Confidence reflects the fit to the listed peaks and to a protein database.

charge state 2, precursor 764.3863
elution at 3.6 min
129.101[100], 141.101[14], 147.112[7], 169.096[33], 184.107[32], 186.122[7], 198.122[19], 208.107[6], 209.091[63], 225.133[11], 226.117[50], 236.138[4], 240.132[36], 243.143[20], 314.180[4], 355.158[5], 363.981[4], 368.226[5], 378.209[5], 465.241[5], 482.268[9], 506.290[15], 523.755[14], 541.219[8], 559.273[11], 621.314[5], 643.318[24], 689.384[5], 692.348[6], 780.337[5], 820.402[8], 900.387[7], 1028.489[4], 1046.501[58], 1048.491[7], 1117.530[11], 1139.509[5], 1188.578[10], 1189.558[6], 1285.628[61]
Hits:
- NKPAAPEQADSSGKK - almost certain
Elemental formula: C63H106N20O24
Calculated monoisotopic mass: 1526.7689 Da
Intensity explained: 76%
Bond coverage: 9 of 14
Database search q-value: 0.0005
Protein: Membrane protein insertase YidC (oxaA, A0A0K2G780)
Neutral mass: 1526.758 Da
Assigned peaks: [(129.101, "y1-H2O"), (1285.628, "y13"), (1046.501, "y10"), (226.117, "b2-NH3"), (240.132, "internal PAA"), (169.096, "internal PA"), (643.318, "y13++"), (243.143, "b2"), (506.290, "y5"), (141.101, "internal PA-CO"), (523.755, "y10++"), (1117.530, "y11"), (225.133, "b2-H2O"), (559.273, "y11++"), (1188.578, "y12"), (482.268, "b5"), (820.402, "y8"), (541.219, "internal PEQAD"), (147.112, "y1"), (186.122, "internal GK"), (692.348, "y7"), (355.158, "internal PEQ"), (465.241, "b5-NH3"), (621.314, "y6"), (368.226, "internal KPAA"), (1028.489, "y10-H2O")]

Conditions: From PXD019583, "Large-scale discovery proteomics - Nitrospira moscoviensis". The sample analysed here came from Nitrospira moscoviensis. Sample details: run type: fraction series; strain: M-1; genome: NZ_CP011801.1; material: cells; medium: NOB mineral salts medium with nitrite; setting: membrane bioreactor, steady state; extract: soluble protein fraction, high pH reversed-phase fractionated; fraction: high pH fraction 1. Digestion: trypsin. Acquisition was done on Q Exactive.